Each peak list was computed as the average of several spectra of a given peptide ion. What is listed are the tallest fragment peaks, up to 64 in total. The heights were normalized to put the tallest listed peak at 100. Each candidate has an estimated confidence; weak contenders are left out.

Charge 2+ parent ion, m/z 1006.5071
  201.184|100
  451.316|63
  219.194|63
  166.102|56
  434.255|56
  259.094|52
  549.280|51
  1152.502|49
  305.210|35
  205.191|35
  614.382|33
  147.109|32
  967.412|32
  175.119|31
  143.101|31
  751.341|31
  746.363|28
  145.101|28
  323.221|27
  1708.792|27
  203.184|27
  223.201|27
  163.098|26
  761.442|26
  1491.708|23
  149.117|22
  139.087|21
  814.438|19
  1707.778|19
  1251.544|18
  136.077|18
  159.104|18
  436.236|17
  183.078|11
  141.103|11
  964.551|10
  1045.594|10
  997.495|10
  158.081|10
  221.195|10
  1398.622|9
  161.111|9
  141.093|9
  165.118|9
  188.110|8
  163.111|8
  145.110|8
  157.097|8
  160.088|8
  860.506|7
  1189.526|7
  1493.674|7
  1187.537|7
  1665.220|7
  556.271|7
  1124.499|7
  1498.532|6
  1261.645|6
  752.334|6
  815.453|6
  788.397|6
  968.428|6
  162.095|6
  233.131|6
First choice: [iTRAQ8plex]-EDSDTDGQVFYK[iTRAQ8plex]
Est. probability: 99%
Mods: an iTRAQ 8-plex tag on the N-terminus and an iTRAQ 8-plex tag on K12 | Elemental formula: C74[13C]14H134N20[15N]2O31 | Calculated mass: 2010.9996 Da | Matched intensity: 34% | Bonds covered: 8 of 11 | Protein match: Tail-specific protease (prc, P23865) | Protein positions: 428-439 | Organism: Escherichia coli | Residues the ladder does not order: S3-D4, T5-D6, G7-Q8
Fragment matches:
  201.184|100 [unknown]
  451.316|63 [y(1)]
  219.194|63 [unknown]
  166.102|56 [unknown]
  434.255|56 [b(1)]
  259.094|52 [unknown]
  549.280|51 [b(2)]
  1152.502|49 [b(8)]
  305.210|35 [tag ion]
  205.191|35 [unknown]
  614.382|33 [y(2)]
  147.109|32 [unknown]
  967.412|32 [b(6)]
  175.119|31 [unknown]
  143.101|31 [unknown]
  751.341|31 [b(4)]
  746.363|28 [unknown]
  145.101|28 [unknown]
  323.221|27 [unknown]
  1708.792|27 [unknown]
  203.184|27 [unknown]
  223.201|27 [unknown]
  163.098|26 [unknown]
  761.442|26 [y(3)]
  1491.708|23 [unknown]
  149.117|22 [unknown]
  139.087|21 [unknown]
  814.438|19 [unknown]
  1707.778|19 [unknown]
  1251.544|18 [b(9)]
  136.077|18 [Imm-Y]
  159.104|18 [unknown]
  436.236|17 [unknown]
  183.078|11 [unknown]
  141.103|11 [unknown]
  964.551|10 [unknown]
  1045.594|10 [y(6)]
  997.495|10 [p-H2O++]
  158.081|10 [unknown]
  221.195|10 [unknown]
  1398.622|9 [b(10)]
  161.111|9 [unknown]
  141.093|9 [unknown]
  165.118|9 [unknown]
  188.110|8 [unknown]
  163.111|8 [unknown]
  145.110|8 [unknown]
  157.097|8 [unknown]
  160.088|8 [unknown]
  860.506|7 [y(4)]
  1189.526|7 [unknown]
  1493.674|7 [unknown]
  1187.537|7 [unknown]
  1665.220|7 [unknown]
  556.271|7 [unknown]
  1124.499|7 [a(8)]
  1498.532|6 [unknown]
  1261.645|6 [y(8)]
  752.334|6 [b(4) isotope]
  815.453|6 [unknown]
  788.397|6 [unknown]
  968.428|6 [b(6) isotope]
  162.095|6 [unknown]
  233.131|6 [unknown]

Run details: The sample under study is from Escherichia coli. Which fragmentation method? HCD.